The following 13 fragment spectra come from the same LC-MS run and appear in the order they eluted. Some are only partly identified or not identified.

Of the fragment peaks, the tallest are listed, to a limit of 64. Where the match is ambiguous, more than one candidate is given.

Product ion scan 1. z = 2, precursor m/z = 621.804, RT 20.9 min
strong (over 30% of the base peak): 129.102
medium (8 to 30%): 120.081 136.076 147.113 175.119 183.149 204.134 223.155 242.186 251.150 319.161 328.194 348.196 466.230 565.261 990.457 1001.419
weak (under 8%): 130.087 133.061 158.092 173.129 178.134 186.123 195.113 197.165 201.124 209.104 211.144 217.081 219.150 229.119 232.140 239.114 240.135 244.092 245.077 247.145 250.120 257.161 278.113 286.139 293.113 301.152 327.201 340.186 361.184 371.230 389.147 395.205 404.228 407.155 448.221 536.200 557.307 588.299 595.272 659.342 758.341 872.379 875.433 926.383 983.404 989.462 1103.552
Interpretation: IKENYEFN(+0.98)GK, 0.99
Modified residues: deamidation on N8
Organism: Mus musculus
Order not shown by the fragments: none
Labelled peaks: 129.102 y1-H2O; 204.134 y2; 319.161 y3; 466.230 y4; 1001.419 y8; 120.081 imm(F); 565.261 y9(2+); 147.113 y1; 136.076 imm(Y); 242.186 b2; 130.087 y1-NH3; 872.379 y7; 371.230 b3; 186.123 y2-H2O; 983.404 y8-H2O; 407.155 internal ENY; 595.272 y5; 301.152 y3-H2O; 448.221 y4-H2O; 389.147 internal ENY-H2O; 758.341 y6; 536.200 internal ENYE

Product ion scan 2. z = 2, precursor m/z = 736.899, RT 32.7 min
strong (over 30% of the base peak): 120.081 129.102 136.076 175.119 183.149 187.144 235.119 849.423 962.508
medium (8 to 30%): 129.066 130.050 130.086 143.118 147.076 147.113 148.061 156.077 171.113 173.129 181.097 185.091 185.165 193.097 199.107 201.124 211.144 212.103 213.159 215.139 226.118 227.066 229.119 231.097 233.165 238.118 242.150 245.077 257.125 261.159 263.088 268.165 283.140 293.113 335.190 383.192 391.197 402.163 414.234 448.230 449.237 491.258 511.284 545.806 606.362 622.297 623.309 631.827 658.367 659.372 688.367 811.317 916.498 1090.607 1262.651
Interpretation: PIGDKLNIMTAGSR, 0.99
Modified residues: none
Organism: Mus musculus
Order not shown by the fragments: N7-I8, T10-S13
Labelled peaks: 183.149 a2; 849.423 y8; 962.508 y9; 175.119 y1; 622.297 y6; 383.192 b4; 1262.651 y12; 211.144 b2; 491.258 y5; 1090.607 y10; 511.284 b5; 623.309 y12-NH3(2+); 688.367 y13(2+); 268.165 b3; 631.827 y12(2+); 606.362 b6-H2O; 545.806 y10(2+); 414.234 internal IGDK

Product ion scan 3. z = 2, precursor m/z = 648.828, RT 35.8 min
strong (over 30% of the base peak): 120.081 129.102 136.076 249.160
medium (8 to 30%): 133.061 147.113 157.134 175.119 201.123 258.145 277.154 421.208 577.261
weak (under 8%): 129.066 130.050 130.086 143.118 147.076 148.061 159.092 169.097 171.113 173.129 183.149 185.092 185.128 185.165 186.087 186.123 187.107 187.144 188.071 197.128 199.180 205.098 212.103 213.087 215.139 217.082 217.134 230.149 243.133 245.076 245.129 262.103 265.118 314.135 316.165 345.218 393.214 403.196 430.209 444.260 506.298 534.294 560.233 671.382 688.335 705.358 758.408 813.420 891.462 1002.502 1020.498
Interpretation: YLESVKPFANE, 0.99
Modified residues: none
Organism: Mus musculus
Order not shown by the fragments: Y1-L2, S4-V5, P7-A9
Labelled peaks: 136.076 imm(Y); 249.160 a2; 120.081 imm(F); 277.154 b2; 577.261 y5; 215.139 internal LE-CO; 316.165 internal PFA; 245.129 internal PF; 705.358 y6; 148.061 y1; 1020.498 y9; 245.076 y2-NH3; 243.133 internal LE; 217.134 internal PF-CO; 560.233 y5-NH3; 262.103 y2; 130.050 y1-H2O; 186.087 internal AN; 891.462 y8; 444.260 internal KPFA; 430.209 internal PFAN; 217.082 internal ES; 688.335 y6-NH3; 169.097 internal SV-H2O; 187.107 internal SV

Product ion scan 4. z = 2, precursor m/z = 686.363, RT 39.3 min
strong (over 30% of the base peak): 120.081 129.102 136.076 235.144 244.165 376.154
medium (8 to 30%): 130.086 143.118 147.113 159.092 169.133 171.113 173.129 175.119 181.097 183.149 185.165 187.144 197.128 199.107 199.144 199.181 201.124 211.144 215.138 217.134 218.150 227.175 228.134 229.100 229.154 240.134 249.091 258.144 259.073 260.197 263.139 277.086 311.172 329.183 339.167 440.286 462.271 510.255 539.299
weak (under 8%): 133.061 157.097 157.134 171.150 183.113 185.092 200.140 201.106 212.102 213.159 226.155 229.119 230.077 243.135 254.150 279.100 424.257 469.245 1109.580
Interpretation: M(+15.99)EGSIEVGIPVPK, 0.70; alternatively something unlisted, 0.30
Labelled peaks: 129.102 y1-H2O; 244.165 y2; 147.113 y1; 130.086 y1-NH3; 440.286 y4; 277.086 b2; 249.091 a2; 259.073 b2-H2O; 226.155 y2-H2O

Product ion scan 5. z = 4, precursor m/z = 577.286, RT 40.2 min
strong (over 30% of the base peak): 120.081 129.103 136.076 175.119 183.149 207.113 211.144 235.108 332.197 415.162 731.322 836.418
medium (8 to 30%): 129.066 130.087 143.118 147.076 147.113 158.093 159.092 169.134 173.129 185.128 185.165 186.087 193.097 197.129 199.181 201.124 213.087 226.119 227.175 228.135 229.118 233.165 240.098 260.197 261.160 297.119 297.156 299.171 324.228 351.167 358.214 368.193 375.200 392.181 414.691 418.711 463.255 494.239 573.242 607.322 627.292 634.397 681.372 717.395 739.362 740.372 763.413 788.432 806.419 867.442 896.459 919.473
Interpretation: GHHGDVGAPMADVILPGAAYTEK, 0.90
Modified residues: none
Organism: Mus musculus
Order not shown by the fragments: G1-A8, M10-D12, V13-L15, G17-E22
Labelled peaks: 136.076 imm(Y); 129.103 y1-H2O; 836.418 y8; 731.322 b8; 418.711 y8(2+); 147.113 y1; 573.242 b12(2+); 130.087 y1-NH3; 414.691 b9(2+); 739.362 y7

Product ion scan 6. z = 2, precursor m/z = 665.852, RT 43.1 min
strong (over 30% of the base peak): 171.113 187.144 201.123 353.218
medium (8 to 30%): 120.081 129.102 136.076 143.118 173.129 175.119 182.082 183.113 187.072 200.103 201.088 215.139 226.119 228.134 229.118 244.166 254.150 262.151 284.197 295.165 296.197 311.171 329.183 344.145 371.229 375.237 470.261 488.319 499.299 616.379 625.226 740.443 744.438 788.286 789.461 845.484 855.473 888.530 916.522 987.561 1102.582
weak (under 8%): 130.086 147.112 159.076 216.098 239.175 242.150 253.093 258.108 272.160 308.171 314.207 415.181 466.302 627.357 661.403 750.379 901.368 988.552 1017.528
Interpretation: DLDAATQQLLSR, 0.99
Modified residues: none
Organism: Mus musculus
Order not shown by the fragments: D1-L2
Labelled peaks: 201.123 a2; 845.484 y7; 344.145 b3; 229.118 b2; 296.197 internal LLS-H2O; 916.522 y8; 175.119 y1; 1102.582 y10; 262.151 y2; 987.561 y9; 744.438 y6; 616.379 y5; 375.237 y3; 488.319 y4; 258.108 internal DAA; 314.207 internal LLS; 415.181 b4

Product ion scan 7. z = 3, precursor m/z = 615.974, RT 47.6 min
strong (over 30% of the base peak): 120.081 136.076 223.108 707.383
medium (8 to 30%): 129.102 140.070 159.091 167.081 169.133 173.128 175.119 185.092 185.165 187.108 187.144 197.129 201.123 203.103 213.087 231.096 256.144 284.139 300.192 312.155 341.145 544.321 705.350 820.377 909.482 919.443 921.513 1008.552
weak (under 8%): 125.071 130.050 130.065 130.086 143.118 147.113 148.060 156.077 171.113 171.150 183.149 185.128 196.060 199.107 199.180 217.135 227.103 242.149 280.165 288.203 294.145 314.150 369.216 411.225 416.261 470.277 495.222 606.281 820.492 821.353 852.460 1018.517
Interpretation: TEPWPENATLYQQLR, 0.99
Modified residues: none
Organism: Mus musculus
Order not shown by the fragments: T1-E2, P3-A8, T9-L10
Labelled peaks: 136.076 imm(Y); 707.383 y5; 175.119 y1; 213.087 b2-H2O; 203.103 a2; 544.321 y4; 159.091 imm(W); 231.096 b2; 341.145 internal PEN; 921.513 y7; 288.203 y2; 416.261 y3

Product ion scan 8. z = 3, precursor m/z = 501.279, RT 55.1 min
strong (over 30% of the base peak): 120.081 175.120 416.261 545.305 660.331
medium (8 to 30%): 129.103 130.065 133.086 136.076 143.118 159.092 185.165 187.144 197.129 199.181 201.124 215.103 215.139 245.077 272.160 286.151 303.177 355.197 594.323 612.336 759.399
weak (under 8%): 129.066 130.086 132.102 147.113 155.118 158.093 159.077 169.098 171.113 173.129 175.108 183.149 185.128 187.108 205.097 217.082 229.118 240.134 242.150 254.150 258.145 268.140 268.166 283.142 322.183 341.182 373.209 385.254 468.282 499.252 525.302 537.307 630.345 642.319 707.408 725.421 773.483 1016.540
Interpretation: TGLTLGSLVDEIQR, 0.99
Modified residues: none
Organism: Mus musculus
Order not shown by the fragments: T1-G2, G6-S7
Labelled peaks: 660.331 y5; 545.305 y4; 175.120 y1; 416.261 y3; 759.399 y6; 303.177 y2; 215.139 internal LT; 201.124 internal SL; 286.151 y2-NH3; 197.129 internal LT-H2O; 355.197 b4-H2O; 187.144 internal LT-CO; 612.336 b7-H2O; 143.118 internal GL-CO; 245.077 internal DE; 272.160 b3; 215.103 internal VD; 217.082 internal DE-CO; 254.150 b3-H2O; 159.077 b2; 242.150 internal IQ; 171.113 internal GL; 173.129 internal SL-CO; 373.209 b4; 468.282 b5-H2O; 240.134 internal LGS-H2O; 630.345 b7; 725.421 b8-H2O; 525.302 b6-H2O; 187.108 internal VD-CO; 158.093 y1-NH3; 642.319 y5-H2O; 1016.540 y9; 258.145 internal LGS

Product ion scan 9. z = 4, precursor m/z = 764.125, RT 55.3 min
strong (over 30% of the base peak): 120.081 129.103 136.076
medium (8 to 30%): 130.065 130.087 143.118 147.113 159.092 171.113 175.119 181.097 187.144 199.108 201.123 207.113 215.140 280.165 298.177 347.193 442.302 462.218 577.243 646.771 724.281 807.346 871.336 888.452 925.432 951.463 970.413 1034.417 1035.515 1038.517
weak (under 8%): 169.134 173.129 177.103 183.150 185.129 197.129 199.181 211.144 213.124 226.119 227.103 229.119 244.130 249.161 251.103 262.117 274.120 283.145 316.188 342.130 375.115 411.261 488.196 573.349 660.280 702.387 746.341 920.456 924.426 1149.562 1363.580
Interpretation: KVTLMEEGFNPTVIKDTLYFM(+15.99)DDAEK as its M+3 isotope, 0.99
Modified residues: oxidation on M21
Organism: Mus musculus
Order not shown by the fragments: K1-L4, E7-G8, P11-I14, D16-L18, Y19-F20, A24-E25
Labelled peaks: 120.081 imm(F); 136.076 imm(Y); 129.103 y1-H2O; 147.113 y1; 199.108 internal PT; 888.452 b8; 1034.417 y8; 201.123 internal VT; 181.097 internal PT-H2O; 280.165 internal PTV-H2O; 724.281 y6; 577.243 y5; 298.177 internal PTV; 347.193 y3; 171.113 internal PT-CO; 215.140 internal TL; 970.413 y8-CH4SO; 130.087 y1-NH3; 187.144 internal TL-CO; 951.463 y16(2+); 462.218 y4; 442.302 b4; 1035.515 b9; 173.129 internal VT-CO; 573.349 b5; 660.280 y6-CH4SO; 262.117 internal FN; 197.129 internal TL-H2O; 1363.580 y11; 702.387 b6; 244.130 internal KD; 1149.562 b10; 411.261 internal PTVI; 746.341 y12(2+); 211.144 b2-NH3

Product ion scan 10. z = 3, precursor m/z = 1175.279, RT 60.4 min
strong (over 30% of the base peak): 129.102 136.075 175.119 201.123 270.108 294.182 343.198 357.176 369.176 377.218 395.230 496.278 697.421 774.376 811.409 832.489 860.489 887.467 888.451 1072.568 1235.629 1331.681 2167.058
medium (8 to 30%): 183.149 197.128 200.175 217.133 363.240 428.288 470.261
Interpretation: KVDIAGIYPPVTTPFTATAEVDYGKLEENLNR as its M+2 isotope, 0.90
Modified residues: none
Organism: Mus musculus
Order not shown by the fragments: K1-D3, I4-I7, P9-T13, P14-D22, G24-K25, E27-N31
Labelled peaks: 860.489 b8; 294.182 internal PPV; 1331.681 y24(2+); 1235.629 y10; 697.421 b7; 1072.568 y9; 357.176 internal ENL; 136.075 imm(Y); 774.376 y6; 887.467 y7; 2167.058 y19; 395.230 internal PPVT; 832.489 a8; 496.278 internal PPVTT; 175.119 y1; 343.198 b3; 201.123 internal VT; 470.261 b9-H2O(2+); 197.128 internal PV; 200.175 a2

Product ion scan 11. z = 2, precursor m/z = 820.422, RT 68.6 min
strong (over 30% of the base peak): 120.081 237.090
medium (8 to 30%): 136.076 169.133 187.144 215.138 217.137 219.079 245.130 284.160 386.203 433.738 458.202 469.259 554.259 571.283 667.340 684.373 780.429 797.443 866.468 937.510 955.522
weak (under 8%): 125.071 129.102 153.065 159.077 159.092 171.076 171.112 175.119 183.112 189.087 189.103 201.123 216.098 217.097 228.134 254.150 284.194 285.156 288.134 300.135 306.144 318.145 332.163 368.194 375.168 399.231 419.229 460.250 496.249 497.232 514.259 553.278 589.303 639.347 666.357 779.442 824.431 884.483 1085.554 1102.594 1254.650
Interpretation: LGNTQGIISAFSTIMS, 0.99
Modified residues: none
Organism: Mus musculus
Order not shown by the fragments: L1-G2, S12-I14, M15-S16
Labelled peaks: 120.081 imm(F); 237.090 y2; 667.340 b7-NH3; 780.429 b8-NH3; 955.522 b10; 937.510 b10-H2O; 571.283 b6; 217.137 internal IM-CO; 684.373 b7; 797.443 b8; 187.144 internal TI-CO; 215.138 internal TI; 866.468 b9-H2O; 386.203 b4; 219.079 y2-H2O; 245.130 internal IM; 554.259 b6-NH3; 306.144 internal SAF; 514.259 b5; 183.112 internal IS-H2O; 171.076 internal ST-H2O; 779.442 b8-H2O; 285.156 b3; 496.249 b5-H2O; 1085.554 b11-NH3; 553.278 b6-H2O; 1254.650 y12; 666.357 b7-H2O; 201.123 internal IS; 288.134 internal SAF-H2O; 189.087 internal ST; 216.098 internal NT; 171.112 b2; 419.229 internal ISAF; 1102.594 b11; 884.483 b9; 497.232 b5-NH3; 332.163 y3-H2O; 368.194 b4-H2O; 159.077 internal SA

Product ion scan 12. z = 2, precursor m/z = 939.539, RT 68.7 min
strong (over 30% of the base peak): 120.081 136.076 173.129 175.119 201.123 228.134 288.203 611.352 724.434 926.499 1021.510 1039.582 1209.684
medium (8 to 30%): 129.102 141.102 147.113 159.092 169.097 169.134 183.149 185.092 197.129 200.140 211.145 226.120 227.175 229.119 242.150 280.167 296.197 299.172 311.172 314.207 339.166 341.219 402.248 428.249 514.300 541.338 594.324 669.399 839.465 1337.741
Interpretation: TVLNLQGIISDLPPELR, 0.99
Modified residues: none
Organism: Mus musculus
Order not shown by the fragments: T1-V2, G7-I8, P14-E15
Labelled peaks: 611.352 y5; 724.434 y6; 201.123 b2; 173.129 a2; 1039.582 y9; 228.134 internal LN; 1209.684 y11; 175.119 y1; 926.499 y8; 288.203 y2; 183.149 internal LP-CO; 428.249 b4; 200.140 internal LN-CO; 541.338 b5; 1337.741 y12; 211.145 internal LP; 669.399 b6; 594.324 y5-NH3; 839.465 y7; 242.150 internal LQ; 227.175 internal II; 314.207 b3; 229.119 internal DL; 296.197 b3-H2O; 341.219 internal LNL; 514.300 y4; 299.172 internal LQG

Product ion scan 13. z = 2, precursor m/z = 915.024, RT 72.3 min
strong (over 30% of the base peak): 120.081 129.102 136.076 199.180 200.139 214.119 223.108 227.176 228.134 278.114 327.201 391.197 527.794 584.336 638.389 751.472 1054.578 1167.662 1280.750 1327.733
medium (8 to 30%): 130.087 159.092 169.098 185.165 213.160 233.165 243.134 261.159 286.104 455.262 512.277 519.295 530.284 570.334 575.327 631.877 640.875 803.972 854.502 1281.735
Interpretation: LLTSDPKVEAILVNIFG, 0.90
Modified residues: none
Organism: Mus musculus
Order not shown by the fragments: T3-D5, P6-V8, E9-A10, V13-I15, F16-G17
Labelled peaks: 199.180 a2; 1167.662 b11; 120.081 imm(F); 1054.578 b10; 200.139 internal NI-CO; 227.176 b2; 527.794 b10(2+); 327.201 internal LVN; 214.119 internal VN; 584.336 b11(2+); 638.389 internal PKVEAI; 228.134 internal NI; 1280.750 b12; 223.108 y2; 213.160 internal LV; 233.165 internal IF-CO; 530.284 b5; 185.165 internal LV-CO; 640.875 b12(2+); 261.159 internal IF; 575.327 b11-H2O(2+); 854.502 b8; 803.972 b15(2+); 512.277 b5-H2O; 631.877 b12-H2O(2+)

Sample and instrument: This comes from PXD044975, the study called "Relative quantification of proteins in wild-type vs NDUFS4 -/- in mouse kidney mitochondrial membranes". Species: Mus musculus. Experimental condition: material: kidney mitochondrial membranes; genotype: wild type; health: healthy; time: age 4-5 weeks. The protease used was trypsin. Which instrument and fragmentation? Q Exactive HF and HCD.